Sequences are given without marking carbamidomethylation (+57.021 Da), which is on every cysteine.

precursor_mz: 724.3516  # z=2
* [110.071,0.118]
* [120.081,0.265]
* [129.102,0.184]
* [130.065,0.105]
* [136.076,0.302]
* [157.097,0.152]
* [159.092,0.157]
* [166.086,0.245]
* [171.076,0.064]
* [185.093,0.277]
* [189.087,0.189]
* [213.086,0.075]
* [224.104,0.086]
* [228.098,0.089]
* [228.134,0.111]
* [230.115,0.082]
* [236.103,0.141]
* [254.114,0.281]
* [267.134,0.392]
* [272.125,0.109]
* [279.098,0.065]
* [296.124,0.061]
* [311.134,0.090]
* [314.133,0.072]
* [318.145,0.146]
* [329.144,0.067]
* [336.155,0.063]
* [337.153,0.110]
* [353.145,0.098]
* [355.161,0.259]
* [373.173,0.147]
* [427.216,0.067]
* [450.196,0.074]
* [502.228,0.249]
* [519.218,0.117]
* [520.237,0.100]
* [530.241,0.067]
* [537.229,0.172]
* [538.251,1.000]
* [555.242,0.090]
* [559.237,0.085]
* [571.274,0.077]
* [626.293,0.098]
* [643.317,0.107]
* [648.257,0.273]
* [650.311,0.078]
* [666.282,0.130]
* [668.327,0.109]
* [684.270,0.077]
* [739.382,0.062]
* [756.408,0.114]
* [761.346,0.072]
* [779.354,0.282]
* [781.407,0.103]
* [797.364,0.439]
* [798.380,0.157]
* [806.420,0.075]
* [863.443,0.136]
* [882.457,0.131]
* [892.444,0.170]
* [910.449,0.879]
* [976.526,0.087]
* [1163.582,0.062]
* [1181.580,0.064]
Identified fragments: 538.251 = y5 | 910.449 = b9 | 797.364 = b8 | 267.134 = y2 | 779.354 = b8-H2O | 254.114 = internal PSS-H2O | 185.093 = internal PS | 120.081 = F immonium | 166.086 = y1 | 189.087 = internal ST | 537.229 = b6-H2O | 892.444 = b9-H2O | 157.097 = internal PS-CO | 373.173 = internal PSST | 882.457 = a9 | 666.282 = b7-H2O | 272.125 = internal PSS | 520.237 = y5-H2O | 353.145 = b4-H2O | 555.242 = b6 | 684.270 = b7 | 450.196 = b5-H2O | 314.133 = b3 | 329.144 = internal SGPS | 427.216 = internal PSEL | 1181.580 = b12 | 171.076 = internal ST-H2O | 336.155 = y3-H2O | 296.124 = b3-H2O
Best candidate: EPSGPSELIPSSTF (prob. 99%)
Monoisotopic mass: 1446.6878 Da
Share of listed intensity explained: 59%
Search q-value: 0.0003
Protein: Protein LTV1 homolog (LTV1, Q96GA3)
Precursor neutral mass: 1446.689 Da
Specificity: one end was not made by the enzyme

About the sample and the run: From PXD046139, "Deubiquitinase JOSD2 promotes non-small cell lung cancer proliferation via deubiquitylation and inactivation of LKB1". The sample was prepared from Homo sapiens. Conditions of this sample: material: cell lysate affinity pull-down. Digested with trypsin. Instrument = Q Exactive Plus; fragmentation = HCD.